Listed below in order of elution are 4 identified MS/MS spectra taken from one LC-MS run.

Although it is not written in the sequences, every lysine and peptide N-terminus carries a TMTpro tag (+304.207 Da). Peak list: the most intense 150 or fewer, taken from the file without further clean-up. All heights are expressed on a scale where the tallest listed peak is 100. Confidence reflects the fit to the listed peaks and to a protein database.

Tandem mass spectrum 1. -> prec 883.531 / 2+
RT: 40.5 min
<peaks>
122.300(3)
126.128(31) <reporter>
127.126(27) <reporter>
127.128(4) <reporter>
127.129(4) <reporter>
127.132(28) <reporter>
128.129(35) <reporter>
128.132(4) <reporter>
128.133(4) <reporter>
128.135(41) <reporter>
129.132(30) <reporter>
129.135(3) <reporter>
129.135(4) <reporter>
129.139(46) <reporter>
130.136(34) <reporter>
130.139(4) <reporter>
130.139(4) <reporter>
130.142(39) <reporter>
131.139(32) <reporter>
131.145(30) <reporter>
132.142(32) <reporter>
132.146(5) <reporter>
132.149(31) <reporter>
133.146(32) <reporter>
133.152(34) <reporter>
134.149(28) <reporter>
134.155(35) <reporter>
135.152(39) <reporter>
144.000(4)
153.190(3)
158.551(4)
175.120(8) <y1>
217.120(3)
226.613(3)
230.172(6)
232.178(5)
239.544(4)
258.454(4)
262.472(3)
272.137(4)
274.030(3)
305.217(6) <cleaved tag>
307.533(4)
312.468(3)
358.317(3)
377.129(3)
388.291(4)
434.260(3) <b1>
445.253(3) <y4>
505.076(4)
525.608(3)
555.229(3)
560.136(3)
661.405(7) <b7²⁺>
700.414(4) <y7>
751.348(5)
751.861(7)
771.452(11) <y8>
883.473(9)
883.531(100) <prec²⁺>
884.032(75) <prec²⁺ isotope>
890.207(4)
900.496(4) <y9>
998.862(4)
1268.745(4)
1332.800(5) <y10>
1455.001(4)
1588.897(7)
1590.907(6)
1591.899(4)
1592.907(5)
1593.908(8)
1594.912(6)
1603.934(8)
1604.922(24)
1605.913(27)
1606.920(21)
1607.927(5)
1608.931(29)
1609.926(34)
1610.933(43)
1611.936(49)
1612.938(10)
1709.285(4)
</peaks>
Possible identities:
1) EKEAGVVAQAR	90%
Molecular formula: C64[13C]14H134N18[15N]4O23
Matched intensity: 68%
Bonds covered: 6 of 10
Protein: NAD-capped RNA hydrolase NUDT12 (Nudt12, Q9DCN1)
Location: 262-272
Neutral mass: 1765.047 Da

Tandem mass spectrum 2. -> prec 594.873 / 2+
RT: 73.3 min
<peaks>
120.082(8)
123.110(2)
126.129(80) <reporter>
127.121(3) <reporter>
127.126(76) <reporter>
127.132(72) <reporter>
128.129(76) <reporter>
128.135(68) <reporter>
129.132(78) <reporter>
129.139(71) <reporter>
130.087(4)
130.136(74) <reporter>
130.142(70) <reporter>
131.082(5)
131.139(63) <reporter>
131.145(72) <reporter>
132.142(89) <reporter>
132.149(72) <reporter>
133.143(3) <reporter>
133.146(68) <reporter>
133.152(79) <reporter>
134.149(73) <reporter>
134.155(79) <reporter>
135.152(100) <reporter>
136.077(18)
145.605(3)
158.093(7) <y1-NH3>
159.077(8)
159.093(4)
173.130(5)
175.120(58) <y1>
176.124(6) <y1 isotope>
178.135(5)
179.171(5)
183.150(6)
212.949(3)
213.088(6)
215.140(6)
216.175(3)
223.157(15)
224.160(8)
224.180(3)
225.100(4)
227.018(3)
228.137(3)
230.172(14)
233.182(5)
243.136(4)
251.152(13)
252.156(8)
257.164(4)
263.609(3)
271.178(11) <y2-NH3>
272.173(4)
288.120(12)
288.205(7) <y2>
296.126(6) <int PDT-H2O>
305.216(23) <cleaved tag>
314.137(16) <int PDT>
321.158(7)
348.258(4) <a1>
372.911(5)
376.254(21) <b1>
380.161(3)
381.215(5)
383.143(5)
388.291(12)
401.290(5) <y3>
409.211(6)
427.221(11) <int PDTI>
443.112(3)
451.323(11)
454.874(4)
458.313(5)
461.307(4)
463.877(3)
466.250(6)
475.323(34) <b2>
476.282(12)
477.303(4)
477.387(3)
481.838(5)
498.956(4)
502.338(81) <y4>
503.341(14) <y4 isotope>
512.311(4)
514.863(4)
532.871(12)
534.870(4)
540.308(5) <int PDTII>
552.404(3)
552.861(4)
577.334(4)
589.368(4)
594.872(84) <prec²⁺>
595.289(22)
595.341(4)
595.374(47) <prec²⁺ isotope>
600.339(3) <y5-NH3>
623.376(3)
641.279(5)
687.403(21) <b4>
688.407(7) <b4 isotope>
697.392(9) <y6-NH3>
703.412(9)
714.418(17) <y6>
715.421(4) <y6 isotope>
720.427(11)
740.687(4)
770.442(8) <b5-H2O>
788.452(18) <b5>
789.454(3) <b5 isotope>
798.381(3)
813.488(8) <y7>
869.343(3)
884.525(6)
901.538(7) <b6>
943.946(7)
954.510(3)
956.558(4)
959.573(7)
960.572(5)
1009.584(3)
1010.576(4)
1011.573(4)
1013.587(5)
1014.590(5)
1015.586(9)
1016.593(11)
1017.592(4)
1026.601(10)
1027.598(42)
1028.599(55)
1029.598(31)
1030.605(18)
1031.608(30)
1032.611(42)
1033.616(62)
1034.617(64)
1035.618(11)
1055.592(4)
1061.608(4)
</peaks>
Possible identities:
1) AVPDTIIR	99%
Molecular formula: C47[13C]7H94N12[15N]2O15
Matched intensity: 69%
Bonds covered: 6 of 7
Protein: Low-density lipoprotein receptor-related protein 11 (Lrp11, Q8CB67)
Location: 85-92
Neutral mass: 1187.731 Da

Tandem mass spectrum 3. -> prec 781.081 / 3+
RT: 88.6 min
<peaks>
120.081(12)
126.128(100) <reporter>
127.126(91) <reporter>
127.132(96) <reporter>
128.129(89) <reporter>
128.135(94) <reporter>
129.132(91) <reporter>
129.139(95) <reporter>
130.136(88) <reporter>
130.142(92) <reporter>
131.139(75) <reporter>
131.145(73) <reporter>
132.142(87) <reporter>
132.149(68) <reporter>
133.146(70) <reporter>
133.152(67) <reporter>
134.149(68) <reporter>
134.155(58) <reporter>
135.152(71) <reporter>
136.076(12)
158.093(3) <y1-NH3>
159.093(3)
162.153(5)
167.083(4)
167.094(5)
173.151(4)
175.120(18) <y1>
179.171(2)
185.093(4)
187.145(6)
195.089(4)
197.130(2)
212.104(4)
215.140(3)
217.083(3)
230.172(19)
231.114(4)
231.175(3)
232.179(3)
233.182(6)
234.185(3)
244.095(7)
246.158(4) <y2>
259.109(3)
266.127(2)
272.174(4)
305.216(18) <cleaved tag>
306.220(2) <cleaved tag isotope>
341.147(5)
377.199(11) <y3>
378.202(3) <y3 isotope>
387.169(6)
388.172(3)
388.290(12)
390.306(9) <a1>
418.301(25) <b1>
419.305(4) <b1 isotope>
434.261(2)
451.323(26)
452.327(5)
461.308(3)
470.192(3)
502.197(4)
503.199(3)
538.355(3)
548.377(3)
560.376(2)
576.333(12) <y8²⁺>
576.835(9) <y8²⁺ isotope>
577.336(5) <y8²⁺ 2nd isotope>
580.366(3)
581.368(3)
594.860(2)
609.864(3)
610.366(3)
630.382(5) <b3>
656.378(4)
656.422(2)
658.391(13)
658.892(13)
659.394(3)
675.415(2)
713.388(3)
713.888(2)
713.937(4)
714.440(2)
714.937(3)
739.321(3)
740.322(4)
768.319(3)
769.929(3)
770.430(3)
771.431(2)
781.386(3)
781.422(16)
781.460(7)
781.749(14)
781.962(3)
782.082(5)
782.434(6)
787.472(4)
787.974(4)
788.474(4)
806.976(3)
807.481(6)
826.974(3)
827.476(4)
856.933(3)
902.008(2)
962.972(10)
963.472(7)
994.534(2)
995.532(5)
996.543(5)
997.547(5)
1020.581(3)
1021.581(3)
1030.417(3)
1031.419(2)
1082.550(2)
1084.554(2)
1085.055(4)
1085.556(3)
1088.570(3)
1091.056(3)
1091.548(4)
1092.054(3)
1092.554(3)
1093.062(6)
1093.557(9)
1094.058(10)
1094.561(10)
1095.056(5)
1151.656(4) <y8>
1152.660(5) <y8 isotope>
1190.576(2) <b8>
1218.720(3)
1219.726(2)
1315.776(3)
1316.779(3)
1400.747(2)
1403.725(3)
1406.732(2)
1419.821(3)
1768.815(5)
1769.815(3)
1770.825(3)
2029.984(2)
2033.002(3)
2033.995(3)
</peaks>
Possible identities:
1) LPDQEMGDGKGLDMAR	90%
Molecular formula: C86[13C]14H167N23[15N]4O32S2
Matched intensity: 75%
Bonds covered: 6 of 15
Protein: Brefeldin A-inhibited guanine nucleotide-exchange protein 2 (Arfgef2, A2A5R2)
Location: 603-618
Neutral mass: 2340.221 Da

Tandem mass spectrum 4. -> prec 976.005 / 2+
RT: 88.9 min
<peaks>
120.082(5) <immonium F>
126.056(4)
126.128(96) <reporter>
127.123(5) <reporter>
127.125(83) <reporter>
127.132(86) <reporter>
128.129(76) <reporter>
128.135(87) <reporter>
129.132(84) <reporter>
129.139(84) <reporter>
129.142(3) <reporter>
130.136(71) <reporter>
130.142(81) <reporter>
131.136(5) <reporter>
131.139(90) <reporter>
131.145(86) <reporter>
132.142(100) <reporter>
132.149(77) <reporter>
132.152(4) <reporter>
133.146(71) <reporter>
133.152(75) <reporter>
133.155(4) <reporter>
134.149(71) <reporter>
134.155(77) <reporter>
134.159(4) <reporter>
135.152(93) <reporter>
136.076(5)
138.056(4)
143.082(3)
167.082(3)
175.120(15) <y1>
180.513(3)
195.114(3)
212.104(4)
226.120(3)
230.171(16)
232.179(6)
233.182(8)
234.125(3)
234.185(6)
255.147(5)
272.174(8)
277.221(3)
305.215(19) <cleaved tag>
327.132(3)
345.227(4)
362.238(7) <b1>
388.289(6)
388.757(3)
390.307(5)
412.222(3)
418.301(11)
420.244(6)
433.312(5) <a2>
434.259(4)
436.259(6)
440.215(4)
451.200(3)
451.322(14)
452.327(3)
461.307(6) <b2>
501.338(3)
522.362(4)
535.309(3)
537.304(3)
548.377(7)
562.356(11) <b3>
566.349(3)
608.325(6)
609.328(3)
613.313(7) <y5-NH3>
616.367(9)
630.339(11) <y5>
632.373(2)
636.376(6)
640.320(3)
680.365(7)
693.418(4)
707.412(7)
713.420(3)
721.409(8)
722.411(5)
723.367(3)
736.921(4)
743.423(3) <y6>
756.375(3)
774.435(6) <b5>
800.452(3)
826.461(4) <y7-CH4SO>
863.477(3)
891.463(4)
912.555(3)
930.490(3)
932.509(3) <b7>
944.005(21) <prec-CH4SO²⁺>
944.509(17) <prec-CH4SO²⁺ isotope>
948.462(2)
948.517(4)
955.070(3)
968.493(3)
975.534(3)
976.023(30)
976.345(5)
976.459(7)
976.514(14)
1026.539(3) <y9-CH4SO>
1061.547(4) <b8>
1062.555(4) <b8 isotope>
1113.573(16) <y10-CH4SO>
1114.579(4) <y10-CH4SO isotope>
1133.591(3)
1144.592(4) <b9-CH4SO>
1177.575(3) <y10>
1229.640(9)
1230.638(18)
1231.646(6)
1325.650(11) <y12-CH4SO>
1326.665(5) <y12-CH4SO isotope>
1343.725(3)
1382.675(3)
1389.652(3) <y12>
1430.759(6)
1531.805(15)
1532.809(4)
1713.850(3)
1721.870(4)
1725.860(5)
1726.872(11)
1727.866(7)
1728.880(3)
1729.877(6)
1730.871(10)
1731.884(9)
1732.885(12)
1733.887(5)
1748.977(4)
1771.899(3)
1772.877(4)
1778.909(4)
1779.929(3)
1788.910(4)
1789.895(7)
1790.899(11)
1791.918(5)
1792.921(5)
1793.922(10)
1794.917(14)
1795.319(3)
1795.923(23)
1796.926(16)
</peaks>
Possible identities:
1) GVTPDSAEM(ox)LPPNFR	90%
Molecular formula: C79[13C]7H136N20[15N]2O27S
Matched intensity: 74%
Bonds covered: 9 of 14
Protein: Liprin-alpha-3 (Ppfia3, P60469)
Location: 1141-1155
Neutral mass: 1949.995 Da

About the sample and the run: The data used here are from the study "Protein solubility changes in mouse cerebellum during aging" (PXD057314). Organism of origin: Mus musculus. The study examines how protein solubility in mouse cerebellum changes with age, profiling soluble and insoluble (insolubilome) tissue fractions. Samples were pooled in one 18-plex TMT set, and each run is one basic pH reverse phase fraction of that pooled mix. Recorded for this sample: run type: fraction series; material: cerebellum; fraction: 64. Proteins were digested with trypsin. The measurements used Orbitrap Exploris 480 as the mass spectrometer and HCD for fragmentation.